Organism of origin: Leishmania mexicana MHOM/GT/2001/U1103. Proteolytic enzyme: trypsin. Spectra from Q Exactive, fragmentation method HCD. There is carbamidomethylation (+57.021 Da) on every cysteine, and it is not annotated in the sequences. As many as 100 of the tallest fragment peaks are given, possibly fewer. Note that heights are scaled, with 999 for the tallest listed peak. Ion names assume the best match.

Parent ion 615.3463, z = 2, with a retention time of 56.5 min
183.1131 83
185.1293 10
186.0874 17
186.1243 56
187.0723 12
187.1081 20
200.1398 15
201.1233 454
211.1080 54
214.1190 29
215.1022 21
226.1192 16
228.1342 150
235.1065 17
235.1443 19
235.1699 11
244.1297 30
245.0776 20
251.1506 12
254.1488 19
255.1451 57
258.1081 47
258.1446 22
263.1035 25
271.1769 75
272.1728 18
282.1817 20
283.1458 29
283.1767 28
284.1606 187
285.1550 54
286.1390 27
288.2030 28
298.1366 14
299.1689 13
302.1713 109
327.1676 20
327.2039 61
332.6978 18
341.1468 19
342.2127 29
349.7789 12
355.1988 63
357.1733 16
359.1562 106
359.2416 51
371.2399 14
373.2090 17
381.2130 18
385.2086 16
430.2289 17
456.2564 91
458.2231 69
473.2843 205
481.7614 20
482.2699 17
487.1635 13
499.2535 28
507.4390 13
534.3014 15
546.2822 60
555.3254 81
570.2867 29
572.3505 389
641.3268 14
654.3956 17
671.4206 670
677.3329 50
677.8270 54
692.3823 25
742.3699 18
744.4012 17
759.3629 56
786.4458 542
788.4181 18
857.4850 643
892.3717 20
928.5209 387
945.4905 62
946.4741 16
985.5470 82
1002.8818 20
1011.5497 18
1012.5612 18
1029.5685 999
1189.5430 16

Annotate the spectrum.
183.1131 b2-H2O, 185.1293 internal-AL, 186.0874 internal-NA, 186.1243 internal-VN-CO, 187.0723 internal-AD, 187.1081 internal-DV-CO, 201.1233 b2, 214.1190 internal-VN, 215.1022 internal-DV, 226.1192 internal-TAA-H2O, 244.1297 internal-TAA, 258.1081 internal-AAD, 271.1769 y2-NH3, 284.1606 b3-H2O, 285.1550 internal-VNA, 286.1390 internal-ADV, 288.2030 y2, 299.1689 internal-NAL, 302.1713 b3, 342.2127 y3-NH3, 355.1988 b4-H2O, 359.1562 internal-TAAD, 359.2416 y3, 373.2090 b4, 385.2086 internal-ADVV, 456.2564 y4-NH3, 473.2843 y4, 555.3254 y5-NH3, 572.3505 y5, 654.3956 y6-NH3, 671.4206 y6, 786.4458 y7, 857.4850 y8, 928.5209 y9, 1011.5497 y10-H2O, 1012.5612 y10-H2O M+1, 1029.5685 y10

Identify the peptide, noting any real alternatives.
TVTAADVVNALR
Posterior probability: 0.99